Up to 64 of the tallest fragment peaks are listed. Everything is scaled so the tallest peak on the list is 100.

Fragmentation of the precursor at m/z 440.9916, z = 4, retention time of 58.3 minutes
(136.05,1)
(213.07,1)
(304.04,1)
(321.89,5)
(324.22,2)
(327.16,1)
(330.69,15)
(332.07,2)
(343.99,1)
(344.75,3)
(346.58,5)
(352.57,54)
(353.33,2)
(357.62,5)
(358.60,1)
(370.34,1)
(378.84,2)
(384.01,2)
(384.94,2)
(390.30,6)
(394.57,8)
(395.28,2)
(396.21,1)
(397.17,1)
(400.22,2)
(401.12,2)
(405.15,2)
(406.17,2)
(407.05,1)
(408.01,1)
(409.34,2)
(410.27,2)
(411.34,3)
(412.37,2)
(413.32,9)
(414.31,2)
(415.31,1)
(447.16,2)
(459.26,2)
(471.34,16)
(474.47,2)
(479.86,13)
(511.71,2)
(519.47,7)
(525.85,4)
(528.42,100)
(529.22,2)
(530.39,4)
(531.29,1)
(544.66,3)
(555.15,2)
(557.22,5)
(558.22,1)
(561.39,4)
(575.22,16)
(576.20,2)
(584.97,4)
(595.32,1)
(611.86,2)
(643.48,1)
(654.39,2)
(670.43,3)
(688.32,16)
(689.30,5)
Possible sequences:
#1 EGYDKLPDEALAALKK [0.99]
Modified residues: none
Monoisotopic mass: 1759.9356 Da
Intensity explained: 59%
Bond coverage: 5 of 15
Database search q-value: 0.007
Order not shown by the fragments: E1-K5, D8-L11, A13-K16
Explained peaks: b3-H2O 332.07, y10+++ 352.57, y8-H2O++ 413.32, b4-H2O 447.16, y4 459.26, y9++ 479.86, y10++ 528.42, y5 530.39, y5 isotope 531.29, b5-H2O 575.22, y11++ 584.97, b6-H2O 688.32

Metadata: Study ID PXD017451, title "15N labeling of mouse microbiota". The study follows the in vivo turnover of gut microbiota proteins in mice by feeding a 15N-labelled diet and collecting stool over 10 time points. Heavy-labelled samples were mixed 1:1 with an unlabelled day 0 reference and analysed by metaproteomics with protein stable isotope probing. Experimental condition: organism: Mus musculus gut microbiota; material: stool; treatment: 15N-labelled diet; mixture: labelled sample plus unlabelled day 0 reference. Protein cleavage by trypsin. Precursors were fragmented using CID; instrument: LTQ Orbitrap Elite. Fragment tolerance: 0.5 m/z.